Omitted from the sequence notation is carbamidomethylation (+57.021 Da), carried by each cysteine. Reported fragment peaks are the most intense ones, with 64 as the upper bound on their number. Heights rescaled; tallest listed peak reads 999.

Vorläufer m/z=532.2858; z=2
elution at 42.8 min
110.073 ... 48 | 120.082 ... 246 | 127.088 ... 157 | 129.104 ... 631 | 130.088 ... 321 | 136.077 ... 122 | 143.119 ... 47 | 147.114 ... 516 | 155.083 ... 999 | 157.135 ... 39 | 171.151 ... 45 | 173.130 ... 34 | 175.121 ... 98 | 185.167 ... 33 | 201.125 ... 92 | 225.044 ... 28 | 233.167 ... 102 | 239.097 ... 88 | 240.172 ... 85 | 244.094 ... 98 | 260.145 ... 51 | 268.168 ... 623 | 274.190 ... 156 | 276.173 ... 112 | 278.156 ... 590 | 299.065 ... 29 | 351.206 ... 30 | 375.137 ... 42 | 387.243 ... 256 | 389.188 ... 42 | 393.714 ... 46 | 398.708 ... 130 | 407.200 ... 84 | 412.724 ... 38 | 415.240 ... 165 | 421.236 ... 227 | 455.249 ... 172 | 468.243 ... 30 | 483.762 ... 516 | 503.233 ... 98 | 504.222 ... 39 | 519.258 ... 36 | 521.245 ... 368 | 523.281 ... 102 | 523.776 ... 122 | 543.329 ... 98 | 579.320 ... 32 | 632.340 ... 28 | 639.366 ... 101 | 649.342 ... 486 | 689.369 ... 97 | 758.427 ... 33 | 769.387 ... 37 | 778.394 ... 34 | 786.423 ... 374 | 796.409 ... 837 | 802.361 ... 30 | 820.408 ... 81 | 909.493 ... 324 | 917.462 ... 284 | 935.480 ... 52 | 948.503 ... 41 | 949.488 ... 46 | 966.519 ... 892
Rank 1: PGLFKNEMK 99%
Modified residues: none
Chemical formula: C48H78N12O13S
Theoretical neutral mass: 1062.5532 Da
Intensity explained: 86%
Bond coverage: 8 of 8
Protein: Polycomb complex protein BMI-1 (BMI1, P35226)
Residues: 84-92
Taxon: Homo sapiens
Residues whose order the peaks leave open: none
Ions assigned: immonium F at 120.08; a2 at 127.09; y1-H2O at 129.10; y1-NH3 at 130.09; y1 at 147.11; b2 at 155.08; a3 at 240.17; internal NE at 244.09; y2-H2O at 260.15; b3 at 268.17; internal FK at 276.17; y2 at 278.16; internal NEM at 375.14; a4 at 387.24; y3-H2O at 389.19; b7^2+ at 393.71; y6^2+ at 398.71; y3 at 407.20; b4 at 415.24; y7^2+ at 455.25; y8^2+ at 483.76; y4-H2O at 503.23; y4-NH3 at 504.22; internal FKNE at 519.26; y4 at 521.25; precursor-H2O^2+ at 523.28; precursor-NH3^2+ at 523.78; b5 at 543.33; b6-H2O at 639.37; y5 at 649.34; a7 at 758.43; b7-NH3 at 769.39; y6-H2O at 778.39; b7 at 786.42; y6 at 796.41; y7 at 909.49; b8 at 917.46; y8-H2O at 948.50; y8-NH3 at 949.49; y8 at 966.52

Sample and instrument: Organism: Homo sapiens. Ions fragmented via HCD.